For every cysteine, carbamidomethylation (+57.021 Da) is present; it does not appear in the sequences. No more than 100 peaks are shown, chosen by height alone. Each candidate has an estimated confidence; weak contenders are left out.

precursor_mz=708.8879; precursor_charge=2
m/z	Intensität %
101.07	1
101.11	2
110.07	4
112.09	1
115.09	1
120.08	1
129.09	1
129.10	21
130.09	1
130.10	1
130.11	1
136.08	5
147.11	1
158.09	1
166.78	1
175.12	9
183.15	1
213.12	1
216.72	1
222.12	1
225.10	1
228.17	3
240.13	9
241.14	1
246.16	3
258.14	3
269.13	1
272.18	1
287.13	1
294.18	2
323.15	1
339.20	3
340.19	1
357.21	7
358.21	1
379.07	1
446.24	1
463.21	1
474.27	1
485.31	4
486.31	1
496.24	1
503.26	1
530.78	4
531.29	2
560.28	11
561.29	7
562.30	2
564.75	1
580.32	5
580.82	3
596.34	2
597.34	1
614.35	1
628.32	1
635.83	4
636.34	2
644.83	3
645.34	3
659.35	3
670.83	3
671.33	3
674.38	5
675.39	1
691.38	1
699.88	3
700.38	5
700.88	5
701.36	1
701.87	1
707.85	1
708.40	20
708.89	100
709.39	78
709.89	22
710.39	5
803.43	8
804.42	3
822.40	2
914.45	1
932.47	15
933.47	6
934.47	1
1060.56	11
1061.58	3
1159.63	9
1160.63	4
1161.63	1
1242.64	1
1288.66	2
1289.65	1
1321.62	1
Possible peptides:
1. KEVKEELSAVER, probability 99%
Monoisotopic mass: 1415.7620 Da
Bonds covered: 9 of 11
Protein's organism: Homo sapiens
Measured neutral mass: 1415.761 Da
Residues the ladder does not order: A9-E11
Peak assignments:
175.12: y1+
474.27: y4+
561.29: y5+
674.38: y6+
803.43: y7+
932.47: y8+
1060.56: y9+
530.78: y9++
1159.63: y10+
580.32: y10++
1288.66: y11+
644.83: y11++
258.14: b2+
357.21: b3+
485.31: b4+
614.35: b5+
1242.64: b11+
158.09: y1-NH3+
287.13: y2-NH3+
914.45: y8-H2O+
635.83: y11-H2O++
240.13: b2-H2O+
339.20: b3-H2O+
340.19: b3-NH3+
596.34: b5-H2O+
101.11: a1+
699.88: prec-H2O++
700.38: prec-NH3++
708.89: prec++
228.17: int(VK)
112.09: Imm-R-NH3
241.14: b2-H2O+ isotope
358.21: b3+ isotope
486.31: b4+ isotope
531.29: y9++ isotope
562.30: y5+ isotope
580.82: y10++ isotope
597.34: b5-H2O+ isotope
636.34: y11-H2O++ isotope
675.39: y6+ isotope
700.88: prec-NH3++ isotope
709.39: prec++ isotope
709.89: prec++ 2nd isotope
710.39: prec++ 3rd isotope
804.42: y7+ isotope
933.47: y8+ isotope
934.47: y8+ 2nd isotope
1160.63: y10+ isotope
1161.63: y10+ 2nd isotope

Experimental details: Sampled organism(s): Homo sapiens. Conditions of this sample: method: label-free. The peptides come from proteins digested with trypsin. The fragmentation method was HCD.